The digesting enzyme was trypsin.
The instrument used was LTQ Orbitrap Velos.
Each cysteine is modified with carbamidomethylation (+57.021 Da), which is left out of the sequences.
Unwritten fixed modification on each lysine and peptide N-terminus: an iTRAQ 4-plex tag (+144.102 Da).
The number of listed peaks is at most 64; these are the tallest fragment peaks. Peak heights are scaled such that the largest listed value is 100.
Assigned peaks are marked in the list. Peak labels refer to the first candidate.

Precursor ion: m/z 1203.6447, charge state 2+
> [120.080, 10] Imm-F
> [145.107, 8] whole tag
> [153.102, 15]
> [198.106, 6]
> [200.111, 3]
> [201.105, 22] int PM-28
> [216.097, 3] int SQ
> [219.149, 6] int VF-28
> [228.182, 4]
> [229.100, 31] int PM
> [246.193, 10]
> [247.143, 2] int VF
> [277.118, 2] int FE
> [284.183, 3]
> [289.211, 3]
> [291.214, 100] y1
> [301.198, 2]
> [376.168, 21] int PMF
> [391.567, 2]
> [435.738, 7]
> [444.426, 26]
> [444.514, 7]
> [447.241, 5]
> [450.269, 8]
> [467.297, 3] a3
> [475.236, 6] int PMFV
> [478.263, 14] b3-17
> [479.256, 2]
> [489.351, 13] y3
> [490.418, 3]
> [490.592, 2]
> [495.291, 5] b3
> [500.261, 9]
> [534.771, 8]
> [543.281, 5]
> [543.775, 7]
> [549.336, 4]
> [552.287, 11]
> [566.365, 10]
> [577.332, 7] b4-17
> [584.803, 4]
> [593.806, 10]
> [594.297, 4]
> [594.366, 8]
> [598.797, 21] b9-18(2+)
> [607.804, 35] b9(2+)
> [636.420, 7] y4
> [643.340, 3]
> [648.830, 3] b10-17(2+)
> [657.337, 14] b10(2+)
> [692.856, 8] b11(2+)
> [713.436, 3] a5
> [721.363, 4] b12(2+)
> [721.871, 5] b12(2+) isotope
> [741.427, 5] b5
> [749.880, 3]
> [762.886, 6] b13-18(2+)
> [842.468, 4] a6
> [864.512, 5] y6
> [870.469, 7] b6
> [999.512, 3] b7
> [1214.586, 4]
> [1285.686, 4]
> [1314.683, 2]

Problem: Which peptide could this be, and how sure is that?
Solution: RGHVFEESQVAGTPMFVVK
Estimated probability: 99%
Could also be: none in contention

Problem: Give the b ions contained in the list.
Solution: b3, b5, b6, b7, b9, b10, b11 and b12.

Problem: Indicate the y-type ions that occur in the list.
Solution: y1, y3, y4 and y6.

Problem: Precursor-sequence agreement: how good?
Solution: Taking 1203.6457 as the calculated m/z, the error equals -0.9 ppm.

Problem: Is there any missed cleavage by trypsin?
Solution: Number missed: 1, directly after R1.